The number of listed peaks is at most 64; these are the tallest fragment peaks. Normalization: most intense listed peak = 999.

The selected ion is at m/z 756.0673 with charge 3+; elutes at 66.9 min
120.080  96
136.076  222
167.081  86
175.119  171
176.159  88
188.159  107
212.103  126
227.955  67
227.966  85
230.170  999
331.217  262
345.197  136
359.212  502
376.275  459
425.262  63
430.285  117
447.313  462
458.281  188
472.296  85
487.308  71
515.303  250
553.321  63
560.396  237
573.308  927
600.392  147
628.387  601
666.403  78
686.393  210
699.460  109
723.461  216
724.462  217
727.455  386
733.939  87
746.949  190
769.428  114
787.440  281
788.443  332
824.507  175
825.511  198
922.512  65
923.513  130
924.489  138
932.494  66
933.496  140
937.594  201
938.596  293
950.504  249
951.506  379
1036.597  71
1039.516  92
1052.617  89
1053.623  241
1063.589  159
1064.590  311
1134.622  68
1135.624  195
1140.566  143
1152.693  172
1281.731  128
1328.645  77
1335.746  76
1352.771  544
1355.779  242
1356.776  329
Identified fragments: 175.119 y1, 425.262 y3, 553.321 y4, 666.403 y5, 924.489 y7, 1039.516 y8, 1140.566 y9, 1328.645 y11, 345.197 b1, 515.303 b3, 628.387 b4, 727.455 b5, 824.507 b6, 487.308 a3, 600.392 a4, 699.460 a5, 230.170 cleaved tag
Putative peptide: (tmt)-N(deam)GLLVPNSTTDEELQHLR
Assignment confidence: very strong
Not ruled out: nothing close
Mods: a TMT 6/10/11-plex tag on the N-terminus and deamidation on N1
Molecular formula: C94[13C]4H161N26[15N]O34
Error: -0.1 ppm
Backbone bonds with an ion: 13 of 17
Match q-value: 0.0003
Order taken from the database: G2-L3, S8-T9, H16-L17

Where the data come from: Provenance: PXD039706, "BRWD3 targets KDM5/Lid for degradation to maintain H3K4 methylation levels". The origin of the sample is Drosophila melanogaster. Digestion enzyme: trypsin. Instrument = Orbitrap Fusion; fragmentation = HCD.